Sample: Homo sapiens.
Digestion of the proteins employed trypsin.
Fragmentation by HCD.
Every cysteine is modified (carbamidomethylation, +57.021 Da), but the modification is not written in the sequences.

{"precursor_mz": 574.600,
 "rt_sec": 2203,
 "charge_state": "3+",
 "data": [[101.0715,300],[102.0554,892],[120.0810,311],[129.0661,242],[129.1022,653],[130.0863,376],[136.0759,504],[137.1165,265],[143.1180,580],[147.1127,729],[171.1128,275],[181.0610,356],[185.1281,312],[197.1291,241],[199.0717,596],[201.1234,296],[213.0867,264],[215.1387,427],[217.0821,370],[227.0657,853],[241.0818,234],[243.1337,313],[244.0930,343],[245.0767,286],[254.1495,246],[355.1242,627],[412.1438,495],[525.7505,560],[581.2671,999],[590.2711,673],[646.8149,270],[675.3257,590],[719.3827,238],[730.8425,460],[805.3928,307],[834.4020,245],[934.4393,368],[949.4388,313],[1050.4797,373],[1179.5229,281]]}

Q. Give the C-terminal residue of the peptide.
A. It is lysine (K).

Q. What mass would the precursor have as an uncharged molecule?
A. 1720.778 Da [(m/z − 1.00728) × 3].

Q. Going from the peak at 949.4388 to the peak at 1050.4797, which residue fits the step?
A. With a residue mass of 101.0477, threonine (T) matches the gap of 101.0409.

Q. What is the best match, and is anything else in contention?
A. EDQGIETDDEKDSLK (prob. 90%)

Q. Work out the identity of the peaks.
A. 147.11 (y(1)); 719.38 (y(6)); 949.44 (y(8)); 1050.48 (y(9)); 525.75 (y(9)++); 1179.52 (y(10)); 590.27 (y(10)++); 646.81 (y(11)++); 675.33 (y(12)++); 245.08 (b(2)); 129.10 (y(1)-H2O); 130.09 (y(1)-NH3); 581.27 (y(10)-H2O++); 730.84 (y(13)-NH3++); 227.07 (b(2)-H2O); 355.12 (b(3)-H2O); 412.14 (b(4)-H2O); 102.06 (a(1)); 217.08 (a(2)); 143.12 (GI-CO internal); 171.11 (GI internal); 201.12 (SL internal); 215.14 (IE-CO internal); 243.13 (IE internal); 244.09 (DQ internal); 101.07 (imm. Q)

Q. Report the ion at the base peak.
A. At m/z 581.2671: y(10)-H2O++, corresponding to the last 10 residues (ETDDEKDSLK), charge 2+ after loss of water.

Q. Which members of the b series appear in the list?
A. b2.